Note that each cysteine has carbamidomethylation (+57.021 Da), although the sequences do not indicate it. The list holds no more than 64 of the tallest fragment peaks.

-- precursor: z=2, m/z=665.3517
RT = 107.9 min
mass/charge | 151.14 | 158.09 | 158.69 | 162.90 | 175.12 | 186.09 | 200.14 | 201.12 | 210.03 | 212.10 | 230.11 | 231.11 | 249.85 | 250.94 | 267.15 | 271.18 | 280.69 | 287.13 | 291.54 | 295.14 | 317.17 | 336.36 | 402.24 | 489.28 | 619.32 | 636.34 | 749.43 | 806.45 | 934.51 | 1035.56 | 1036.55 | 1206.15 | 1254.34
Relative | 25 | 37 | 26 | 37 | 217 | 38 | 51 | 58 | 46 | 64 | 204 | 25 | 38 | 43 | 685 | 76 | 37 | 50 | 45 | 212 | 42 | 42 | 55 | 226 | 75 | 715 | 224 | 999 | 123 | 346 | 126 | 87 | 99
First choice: FFTQGIFSNLR
Confidence in the match: near certain, 99%
Close rivals: none in contention
Modifications: none
Molecular formula: C63H92N16O16
Calculated mass: 1328.6877 Da
Explained intensity: 84%
Annotation:
175.12	y1
402.24	y3
489.28	y4
636.34	y5
749.43	y6
806.45	y7
934.51	y8
1035.56	y9
295.14	b2
158.09	y1-NH3
271.18	y2-NH3
619.32	y5-NH3
267.15	a2
186.09	int QG
212.10	int TQ-H2O
230.11	int TQ
287.13	int TQG

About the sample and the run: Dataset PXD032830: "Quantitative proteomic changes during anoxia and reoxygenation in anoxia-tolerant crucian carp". Experimental condition: organism: Carassius carassius. Proteolytic enzyme: trypsin. Mass spectrometer used: Q Exactive.